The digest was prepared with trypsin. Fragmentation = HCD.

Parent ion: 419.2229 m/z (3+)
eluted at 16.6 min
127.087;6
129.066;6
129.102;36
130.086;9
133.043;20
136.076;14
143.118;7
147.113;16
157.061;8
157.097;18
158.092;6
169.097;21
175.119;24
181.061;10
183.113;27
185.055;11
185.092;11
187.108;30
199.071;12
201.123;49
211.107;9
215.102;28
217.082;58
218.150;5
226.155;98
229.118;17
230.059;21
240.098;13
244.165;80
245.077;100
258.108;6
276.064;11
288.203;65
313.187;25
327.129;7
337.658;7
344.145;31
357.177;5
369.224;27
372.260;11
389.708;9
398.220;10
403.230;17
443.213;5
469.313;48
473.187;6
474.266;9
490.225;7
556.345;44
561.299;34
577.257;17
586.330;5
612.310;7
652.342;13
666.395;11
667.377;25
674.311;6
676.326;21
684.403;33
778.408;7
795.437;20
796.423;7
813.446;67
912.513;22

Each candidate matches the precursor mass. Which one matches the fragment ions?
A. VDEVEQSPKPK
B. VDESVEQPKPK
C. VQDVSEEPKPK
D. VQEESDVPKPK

Option A, VDEVEQSPKPK.

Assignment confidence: very strong
Annotated peaks: y1-H2O at 129.102; y1-NH3 at 130.086; y1 at 147.113; a2 at 187.108; b2 at 215.102; y2-H2O at 226.155; y2 at 244.165; internal SPK at 313.187; b3 at 344.145; internal VEQ at 357.177; y3 at 372.260; y7-H2O^2 at 398.220; b4 at 443.213; y4 at 469.313; internal DEVE at 473.187; y5 at 556.345; y6-H2O at 666.395; y6-NH3 at 667.377; y6 at 684.403; y7-H2O at 795.437; y7-NH3 at 796.423; y7 at 813.446; y8 at 912.513